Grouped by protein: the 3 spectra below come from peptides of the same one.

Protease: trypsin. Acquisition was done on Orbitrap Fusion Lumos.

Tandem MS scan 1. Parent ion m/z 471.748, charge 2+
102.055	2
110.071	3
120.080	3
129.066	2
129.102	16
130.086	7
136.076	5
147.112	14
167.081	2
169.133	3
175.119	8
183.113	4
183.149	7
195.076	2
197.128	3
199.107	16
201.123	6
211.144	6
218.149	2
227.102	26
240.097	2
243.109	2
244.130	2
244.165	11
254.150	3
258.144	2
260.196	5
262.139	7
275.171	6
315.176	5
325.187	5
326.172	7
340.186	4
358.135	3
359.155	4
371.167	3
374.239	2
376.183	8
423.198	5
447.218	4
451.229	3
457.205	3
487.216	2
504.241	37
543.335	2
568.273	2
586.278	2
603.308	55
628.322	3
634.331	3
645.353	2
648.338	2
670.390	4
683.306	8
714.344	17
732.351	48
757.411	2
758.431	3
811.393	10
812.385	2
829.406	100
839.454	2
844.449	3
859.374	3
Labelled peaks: 147.112 (y(1) +K) | 262.139 (y(2) +D) | 376.183 (y(3) +N) | 447.218 (y(4) +A) | 504.241 (y(5) +G) | 603.308 (y(6) +V) | 732.351 (y(7) +E) | 829.406 (y(8) +P) | 211.144 (b(2) +LP) | 340.186 (b(3) +E) | 129.102 (y(1)-H2O) | 130.086 (y(1)-NH3) | 244.130 (y(2)-H2O) | 359.155 (y(3)-NH3) | 487.216 (y(5)-NH3) | 586.278 (y(6)-NH3) | 714.344 (y(7)-H2O) | 811.393 (y(8)-H2O) | 183.149 (a(2)) | 129.066 (GA internal) | 199.107 (PE-CO internal) | 227.102 (PE internal) | 243.109 (GAN internal) | 326.172 (PEV internal) | 358.135 (GAND internal) | 568.273 (PEVGAN internal) | 102.055 (imm E)
Hits:
1) LPEVGANDK - very high

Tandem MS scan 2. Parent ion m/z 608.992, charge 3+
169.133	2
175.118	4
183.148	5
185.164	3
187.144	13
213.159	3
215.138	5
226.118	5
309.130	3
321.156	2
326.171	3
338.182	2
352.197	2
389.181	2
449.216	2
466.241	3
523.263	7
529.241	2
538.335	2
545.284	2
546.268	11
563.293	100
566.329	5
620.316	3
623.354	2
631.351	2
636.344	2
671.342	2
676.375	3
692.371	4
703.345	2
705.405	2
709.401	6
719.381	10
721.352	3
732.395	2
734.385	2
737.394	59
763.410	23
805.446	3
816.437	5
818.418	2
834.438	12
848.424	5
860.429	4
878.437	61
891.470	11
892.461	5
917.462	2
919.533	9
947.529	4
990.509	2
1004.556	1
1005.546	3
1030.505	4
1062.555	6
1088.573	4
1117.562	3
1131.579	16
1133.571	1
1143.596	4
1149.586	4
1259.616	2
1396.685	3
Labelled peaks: 175.118 (y(1) +R) | 338.182 (y(2) +Y) | 466.241 (y(3) +Q) | 563.293 (y(4) +P) | 676.375 (y(5) +I) | 763.410 (y(6) +S) | 878.437 (y(7) +D) | 1088.573 (y(9) +PI) | 1396.685 (y(12) +HGN) | 215.138 (b(2) +TL) | 566.329 (b(5) +TLH) | 623.354 (b(6) +G) | 737.394 (b(7) +N) | 834.438 (b(8) +P) | 947.529 (b(9) +I) | 1062.555 (b(10) +D) | 1149.586 (b(11) +S) | 321.156 (y(2)-NH3) | 449.216 (y(3)-NH3) | 545.284 (y(4)-H2O) | 546.268 (y(4)-NH3) | 860.429 (y(7)-H2O) | 719.381 (b(7)-H2O) | 816.437 (b(8)-H2O) | 523.263 (b(10)-NH3^2) | 1131.579 (b(11)-H2O) | 187.144 (a(2)) | 538.335 (a(5)) | 709.401 (a(7)) | 919.533 (a(9)) | 226.118 (PQ internal) | 309.130 (HGN internal) | 326.171 (PID internal) | 352.197 (TLH internal) | 389.181 (PQY internal)
Hits:
1) TLTLHGNPIDSIPQYR - very high

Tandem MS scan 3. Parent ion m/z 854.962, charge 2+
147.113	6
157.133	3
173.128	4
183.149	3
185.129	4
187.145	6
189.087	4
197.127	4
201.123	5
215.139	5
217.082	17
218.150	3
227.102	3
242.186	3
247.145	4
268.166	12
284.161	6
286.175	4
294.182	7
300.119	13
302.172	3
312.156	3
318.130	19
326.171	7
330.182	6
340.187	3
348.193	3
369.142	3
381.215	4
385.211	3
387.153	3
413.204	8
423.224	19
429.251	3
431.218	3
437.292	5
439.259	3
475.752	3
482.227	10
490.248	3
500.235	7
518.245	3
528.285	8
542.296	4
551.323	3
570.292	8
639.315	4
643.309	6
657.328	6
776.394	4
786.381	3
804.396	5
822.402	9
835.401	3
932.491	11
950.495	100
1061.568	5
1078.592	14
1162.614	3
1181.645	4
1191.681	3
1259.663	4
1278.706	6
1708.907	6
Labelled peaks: 147.113 (y(1) +K) | 294.182 (y(2) +F) | 381.215 (y(3) +S) | 528.285 (y(4) +F) | 643.309 (y(5) +D) | 950.495 (y(8) +PPL) | 475.752 (y(8)^2) | 1078.592 (y(9) +K) | 1191.681 (y(10) +L) | 1278.706 (y(11) +S) | 217.082 (b(2) +SE) | 318.130 (b(3) +T) | 431.218 (b(4) +L) | 518.245 (b(5) +S) | 1181.645 (b(11)) | 932.491 (y(8)-H2O) | 1061.568 (y(9)-NH3) | 300.119 (b(3)-H2O) | 413.204 (b(4)-H2O) | 500.235 (b(5)-H2O) | 189.087 (a(2)) | 490.248 (a(5)) | 1708.907 (precursor) | 173.128 (LS-CO internal) | 187.145 (TL-CO internal) | 197.127 (TL-H2O internal) | 201.123 (LS internal) | 215.139 (TL internal) | 242.186 (LK internal) | 284.161 (TLS-H2O internal) | 302.172 (TLS internal) | 326.171 (PLD internal) | 423.224 (PPLD internal) | 570.292 (PPLDF internal) | 657.328 (PPLDFS internal)
Hits:
1) SETLSLKPPLDFSFK - very high

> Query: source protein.
Leucine-rich repeat-containing protein 51 (g.16398, A0A1B6GS89, Cuerna arida).

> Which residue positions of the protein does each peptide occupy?
SETLSLKPPLDFSFK (17-31), LPEVGANDK (52-60), TLTLHGNPIDSIPQYR (143-158).

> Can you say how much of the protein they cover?
The sequence coverage is 40 of 204 residues, equal to 20%.